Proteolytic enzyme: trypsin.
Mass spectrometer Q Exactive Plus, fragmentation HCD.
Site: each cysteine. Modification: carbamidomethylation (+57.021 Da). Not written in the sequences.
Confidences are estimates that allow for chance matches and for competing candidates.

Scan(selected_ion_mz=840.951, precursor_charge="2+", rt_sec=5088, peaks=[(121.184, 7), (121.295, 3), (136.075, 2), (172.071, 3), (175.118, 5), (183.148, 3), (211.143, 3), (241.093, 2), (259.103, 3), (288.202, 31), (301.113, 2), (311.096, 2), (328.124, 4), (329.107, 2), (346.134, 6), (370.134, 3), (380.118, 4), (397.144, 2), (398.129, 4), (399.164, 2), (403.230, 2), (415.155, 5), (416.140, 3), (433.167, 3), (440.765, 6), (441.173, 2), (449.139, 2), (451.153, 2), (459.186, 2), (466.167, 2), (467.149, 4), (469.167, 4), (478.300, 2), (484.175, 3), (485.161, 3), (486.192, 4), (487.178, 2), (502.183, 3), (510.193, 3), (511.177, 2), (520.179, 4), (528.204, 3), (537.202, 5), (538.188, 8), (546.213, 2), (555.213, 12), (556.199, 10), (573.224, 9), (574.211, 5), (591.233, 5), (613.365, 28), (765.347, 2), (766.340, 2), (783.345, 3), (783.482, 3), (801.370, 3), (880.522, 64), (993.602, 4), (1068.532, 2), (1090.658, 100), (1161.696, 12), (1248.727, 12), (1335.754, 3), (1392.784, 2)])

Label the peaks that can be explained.
y1 +R (175.118), y2 +L (288.202), y3 +D (403.230), y5 +PI (613.365), y8 +PGL (880.522), y8 2+ (440.765), y9 +L (993.602), y10 +P (1090.658), y11 +A (1161.696), y12 +S (1248.727), y13 +S (1335.754), y14 +G (1392.784), b4 (346.134), b5 +S (433.167), b7 +SA (591.233), b9 +PL (801.370), b12 +PGL (1068.532), b4-H2O (328.124), b4-NH3 (329.107), b5-H2O (415.155), b5-NH3 (416.140), b6-H2O (502.183), b7-H2O (573.224), b7-NH3 (574.211), int. NG (172.071), int. PL-CO (183.148), int. PL (211.143), int. SNG-H2O (241.093), int. SNG (259.103), int. PLPGL (478.300)

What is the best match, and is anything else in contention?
{"SSNGSSAPLPGLPIDLR": "near certain, 99%"}